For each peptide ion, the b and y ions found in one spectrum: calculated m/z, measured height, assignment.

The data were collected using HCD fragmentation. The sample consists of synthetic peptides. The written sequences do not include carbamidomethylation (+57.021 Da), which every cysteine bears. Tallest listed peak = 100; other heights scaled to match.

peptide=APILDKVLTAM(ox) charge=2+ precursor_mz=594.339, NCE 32
166.053	78	y1+
169.097	67	b2+
237.090	41	y2+
282.181	34	b3+
338.138	17	y3+
395.265	13	b4+
451.222	16	y4+
476.297	3	b9++
510.292	11	b5+
550.291	6	y5+
558.820	43	y10++
638.387	8	b6+
678.385	11	y6+
737.456	15	b7+
793.412	56	y7+
850.540	14	b8+
906.496	100	y8+
951.587	17	b9+
1019.581	41	y9+
1022.624	10	b10+
1116.633	3	y10+

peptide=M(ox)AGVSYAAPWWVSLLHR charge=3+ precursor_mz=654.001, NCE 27
175.119	13	y1+
219.080	66	b2+
276.101	28	b3+
312.178	15	y2+
313.193	7	y5++
362.727	6	y6++
375.170	24	b4+
425.262	14	y3+
455.767	12	y7++
462.202	7	b5+
538.346	12	y4+
597.333	100	y9++
625.265	7	b6+
625.378	70	y5+
632.851	36	y10++
668.370	15	y11++
696.302	11	b7+
724.446	51	y6+
749.901	22	y12++
767.339	18	b8+
793.417	68	y13++
842.952	10	y14++
871.462	36	y15++
906.981	11	y16++
910.526	39	y7+
1050.471	12	b10+
1096.605	17	y8+
1193.658	75	y9+
1264.695	8	y10+
1335.732	6	y11+

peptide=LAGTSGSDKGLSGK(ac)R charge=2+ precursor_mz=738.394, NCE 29
175.119	9	y1+
185.128	12	b2+
242.150	10	b3+
343.198	5	b4+
402.246	8	y3+
489.278	18	y4+
495.272	2	y9++
523.783	10	y10++
567.299	31	y11++
574.283	2	b7+
602.362	3	y5+
617.823	28	y12++
646.334	100	y13++
659.383	41	y6+
681.852	77	y14++
689.310	9	b8+
787.478	28	y7+
817.405	6	b9+
874.427	6	b10+
902.505	14	y8+
987.511	7	b11+
989.537	12	y9+
1046.559	30	y10+
1133.591	40	y11+
1234.639	2	y12+
1291.660	20	y13+

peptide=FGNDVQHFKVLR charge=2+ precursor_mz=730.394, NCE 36
175.119	72	y1+
205.097	9	b2+
288.203	13	y2+
319.140	8	b3+
387.271	23	y3+
400.250	6	y6++
434.167	35	b4+
513.814	9	y8++
515.366	41	y4+
656.860	19	y11++
662.435	65	y5+
799.494	100	y6+
927.552	73	y7+
1026.621	24	y8+

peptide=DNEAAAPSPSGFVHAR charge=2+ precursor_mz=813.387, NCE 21
175.119	2	y1+
230.077	1	b2+
246.156	3	y2+
359.120	5	b3+
383.215	3	y3+
430.157	10	b4+
501.194	22	b5+
527.775	5	y10++
563.294	8	y11++
572.231	32	b6+
598.812	3	y12++
634.331	7	y13++
698.852	3	y14++
755.873	5	y15++
870.458	10	y8+
957.490	2	y9+
1054.543	100	y10+
1125.580	19	y11+
1196.617	8	y12+

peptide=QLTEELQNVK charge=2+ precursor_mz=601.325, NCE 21
147.113	28	y1+
242.150	48	b2+
246.181	6	y2+
343.198	12	b3+
360.224	32	y3+
430.230	4	y7++
472.240	7	b4+
480.753	48	y8++
488.283	49	y4+
537.295	3	y9++
730.409	47	y6+
859.452	30	y7+
960.500	100	y8+

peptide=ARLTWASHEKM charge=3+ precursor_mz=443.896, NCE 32
150.058	31	y1+
221.642	3	b4++
228.146	25	b2+
272.631	20	y4++
278.153	19	y2+
314.682	9	b5++
316.147	13	y5++
341.230	18	b3+
351.666	5	y6++
407.196	13	y3+
442.277	100	b4+
462.246	15	b8++
526.767	22	b9++
544.255	28	y4+
590.815	20	b10++
628.357	62	b5+
631.287	38	y5+
699.394	36	b6+
702.324	25	y6+
786.426	46	b7+
923.485	12	b8+

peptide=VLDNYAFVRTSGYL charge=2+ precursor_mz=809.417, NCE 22
213.160	34	b2+
295.165	13	y2+
328.187	15	b3+
352.187	18	y3+
605.293	26	b5+
676.330	24	b6+
696.367	79	y6+
743.870	35	b13++
795.436	59	y7+
942.504	75	y8+
1013.541	100	y9+
1266.648	14	b11+
1290.648	21	y11+
1405.675	24	y12+

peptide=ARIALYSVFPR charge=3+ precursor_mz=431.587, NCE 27
175.119	13	y1+
210.124	6	y3++
228.146	2	b2+
259.658	2	y4++
272.172	36	y2+
341.230	2	b3+
344.711	1	b6++
384.706	2	y6++
388.227	3	b7++
412.267	27	b4+
419.240	100	y3+
441.248	1	y7++
476.766	3	y8++
518.309	44	y4+
525.351	95	b5+
533.308	5	y9++
605.341	85	y5+
688.414	31	b6+
768.404	12	y6+
775.446	25	b7+
874.515	7	b8+
881.488	5	y7+
952.525	1	y8+

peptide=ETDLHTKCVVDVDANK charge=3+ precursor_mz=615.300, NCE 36
147.113	39	y1+
231.098	6	b2+
261.156	57	y2+
332.193	59	y3+
346.124	13	b3+
447.220	49	y4+
493.224	7	b8++
546.288	54	y5+
596.267	14	b5+
661.315	100	y6+
697.315	18	b6+
760.384	67	y7+
807.401	26	y14++
825.410	6	b7+
859.452	21	y8+
985.441	4	b8+
1019.483	19	y9+
1147.578	4	y10+
1248.625	4	y11+

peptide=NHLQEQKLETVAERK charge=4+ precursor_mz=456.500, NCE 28
152.111	4	y2++
247.130	1	b4++
252.109	18	b2+
252.150	13	y4++
301.685	5	y5++
303.214	5	y2+
352.208	4	y6++
365.193	11	b3+
401.235	2	y10+++
407.879	2	b10+++
416.730	2	y7++
432.257	20	y3+
473.272	9	y8++
486.935	2	y12+++
493.252	9	b4+
496.270	6	b8++
503.294	100	y4+
524.630	8	y13+++
537.319	7	y9++
560.791	16	b9++
570.316	4	y14+++
611.315	19	b10++
622.294	9	b5+
660.849	2	b11++
665.870	6	y11++
703.410	5	y6+
729.899	2	y12++
750.353	11	b6+
832.452	4	y7+
878.448	2	b7+
945.536	2	y8+

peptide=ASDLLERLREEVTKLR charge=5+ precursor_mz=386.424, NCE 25
159.076	20	b2+
175.119	7	y1+
259.176	7	y4++
288.203	27	y2+
308.711	7	y5++
416.298	20	y3+
433.933	13	y10+++
476.948	7	y11+++
514.642	53	y12+++
517.346	13	y4+
552.337	100	y13+++
590.679	53	y14+++

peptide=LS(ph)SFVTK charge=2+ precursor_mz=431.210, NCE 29
147.113	35	y1+
248.160	100	y2+
281.090	6	b2+
347.229	40	y3+
494.297	21	y4+
581.329	46	y5+
748.328	27	y6+